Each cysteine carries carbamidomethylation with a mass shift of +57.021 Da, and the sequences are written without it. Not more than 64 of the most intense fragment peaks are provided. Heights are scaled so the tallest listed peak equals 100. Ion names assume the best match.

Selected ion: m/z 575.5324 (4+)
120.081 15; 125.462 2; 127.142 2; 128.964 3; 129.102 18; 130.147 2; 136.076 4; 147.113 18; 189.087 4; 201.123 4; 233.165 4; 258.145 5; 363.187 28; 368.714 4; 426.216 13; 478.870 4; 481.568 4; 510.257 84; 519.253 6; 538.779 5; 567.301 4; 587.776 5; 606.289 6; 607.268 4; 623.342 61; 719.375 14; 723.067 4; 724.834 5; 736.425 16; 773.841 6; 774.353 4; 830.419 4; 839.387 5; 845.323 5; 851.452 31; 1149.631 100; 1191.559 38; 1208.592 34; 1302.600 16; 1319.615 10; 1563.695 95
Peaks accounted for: immonium F at 120.081 | y1-H2O at 129.102 | y1 at 147.113 | internal-SI at 201.123 | y2-H2O at 258.145 | y3 at 363.187 | y6++ at 368.714 | y4 at 510.257 | b4 at 519.253 | b9++ at 538.779 | b10-NH3++ at 587.776 | b5 at 606.289 | y5 at 623.342 | b6 at 719.375 | b12++ at 724.834 | y6 at 736.425 | b13-NH3++ at 773.841 | y7 at 851.452 | b10 at 1191.559 | b11-NH3 at 1302.600 | b11 at 1319.615 | b13 at 1563.695
Candidate: KFNESIKNDDQEDLLFSEK (prob. 99%)
Theoretical neutral mass: 2298.1016 Da
Precursor error: -0.5 ppm
Share of listed intensity explained: 70%
Bond coverage: 12 of 18
From protein: Ribosomal RNA-processing protein 8 (LOC113506594, A0A7E5WWL4)
Taxon: Trichoplusia ni
Neutral mass: 2298.100 Da
Order taken from the database: K1-E4, K7-D9, S17-E18

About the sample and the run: Organisms in this study: Spodoptera frugiperda and Trichoplusia ni. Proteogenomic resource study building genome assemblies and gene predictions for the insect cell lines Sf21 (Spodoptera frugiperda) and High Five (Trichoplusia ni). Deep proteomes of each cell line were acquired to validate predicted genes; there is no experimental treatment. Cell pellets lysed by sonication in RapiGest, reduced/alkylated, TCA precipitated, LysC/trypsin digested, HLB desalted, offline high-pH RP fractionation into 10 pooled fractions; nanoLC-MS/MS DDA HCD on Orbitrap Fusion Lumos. The sample was digested using trypsin. Multiply charged fragments may be listed at their singly charged m/z, since the data were charge-deconvoluted.